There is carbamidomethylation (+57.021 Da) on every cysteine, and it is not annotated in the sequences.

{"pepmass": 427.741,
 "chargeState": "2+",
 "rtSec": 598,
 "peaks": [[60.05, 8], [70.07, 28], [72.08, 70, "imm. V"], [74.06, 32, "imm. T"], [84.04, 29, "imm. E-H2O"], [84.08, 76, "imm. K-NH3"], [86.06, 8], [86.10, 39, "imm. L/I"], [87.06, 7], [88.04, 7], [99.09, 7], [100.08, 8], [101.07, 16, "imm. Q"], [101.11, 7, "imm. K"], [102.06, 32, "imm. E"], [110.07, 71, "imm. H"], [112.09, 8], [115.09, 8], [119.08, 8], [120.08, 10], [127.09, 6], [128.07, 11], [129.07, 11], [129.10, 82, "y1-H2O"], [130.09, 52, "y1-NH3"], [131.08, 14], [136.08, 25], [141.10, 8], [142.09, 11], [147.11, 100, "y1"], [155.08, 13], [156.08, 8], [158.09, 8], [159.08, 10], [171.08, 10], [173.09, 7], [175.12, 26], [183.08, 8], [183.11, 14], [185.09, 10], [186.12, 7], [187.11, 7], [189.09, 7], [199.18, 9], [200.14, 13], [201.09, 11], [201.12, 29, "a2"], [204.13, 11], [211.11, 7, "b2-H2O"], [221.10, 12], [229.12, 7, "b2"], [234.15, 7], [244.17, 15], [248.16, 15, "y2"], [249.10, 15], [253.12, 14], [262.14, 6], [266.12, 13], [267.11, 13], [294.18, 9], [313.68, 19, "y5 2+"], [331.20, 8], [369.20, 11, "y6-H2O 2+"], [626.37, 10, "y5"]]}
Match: VEHQLTK
Probability: 80%

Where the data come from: The study covers Caenorhabditis elegans and Homo sapiens. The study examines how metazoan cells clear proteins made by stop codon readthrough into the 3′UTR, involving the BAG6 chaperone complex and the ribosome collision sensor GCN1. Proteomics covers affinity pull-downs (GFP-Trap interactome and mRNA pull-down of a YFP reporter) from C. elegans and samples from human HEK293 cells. Proteolysis was carried out with trypsin. Acquired on Q Exactive HF with HCD.